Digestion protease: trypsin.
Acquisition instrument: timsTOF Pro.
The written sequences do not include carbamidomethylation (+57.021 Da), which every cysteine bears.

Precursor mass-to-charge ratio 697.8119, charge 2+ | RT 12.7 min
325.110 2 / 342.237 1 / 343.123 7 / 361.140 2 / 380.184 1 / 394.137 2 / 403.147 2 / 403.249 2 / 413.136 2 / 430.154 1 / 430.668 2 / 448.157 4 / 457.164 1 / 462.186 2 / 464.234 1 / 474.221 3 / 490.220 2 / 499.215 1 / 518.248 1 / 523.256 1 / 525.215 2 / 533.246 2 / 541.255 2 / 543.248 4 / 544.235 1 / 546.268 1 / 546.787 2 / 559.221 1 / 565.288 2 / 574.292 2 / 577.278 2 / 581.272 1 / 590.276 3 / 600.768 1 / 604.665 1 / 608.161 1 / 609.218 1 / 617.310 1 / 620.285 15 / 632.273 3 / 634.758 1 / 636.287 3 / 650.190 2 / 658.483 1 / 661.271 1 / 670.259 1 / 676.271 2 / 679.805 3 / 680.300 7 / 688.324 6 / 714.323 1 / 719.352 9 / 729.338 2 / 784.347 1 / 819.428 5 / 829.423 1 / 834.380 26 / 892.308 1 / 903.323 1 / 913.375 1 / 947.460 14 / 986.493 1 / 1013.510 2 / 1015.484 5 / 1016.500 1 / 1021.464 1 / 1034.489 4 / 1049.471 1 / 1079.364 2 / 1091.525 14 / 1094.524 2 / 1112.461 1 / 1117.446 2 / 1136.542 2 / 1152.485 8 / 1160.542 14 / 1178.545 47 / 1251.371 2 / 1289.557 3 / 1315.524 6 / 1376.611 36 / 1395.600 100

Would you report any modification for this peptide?
The answer is no.

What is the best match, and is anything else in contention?
SESGSLDVDQETK (firm)

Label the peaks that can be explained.
* 1178.545 = y11
* 834.380 = y7
* 620.285 = y5
* 1160.542 = y11-H2O
* 1091.525 = y10
* 947.460 = y8
* 719.352 = y6
* 343.123 = b4-H2O
* 1034.489 = y9
* 448.157 = b5
* 543.248 = b6-H2O
* 1289.557 = y12-H2O
* 361.140 = b4
* 676.271 = b7
* 1016.500 = y9-H2O
* 581.272 = y11-NH3++
* 546.268 = y10++
* 430.154 = b5-H2O

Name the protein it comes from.
40S ribosomal protein S17 (PDIGIT_LOCUS10593, A0A9W4UMB0), residues 97 to 109.

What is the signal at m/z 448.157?
The ion observed at m/z 448.157 is b5. It represents the first 5 residues (SESGS), charge 1+.

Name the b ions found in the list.
b4, b5 and b7.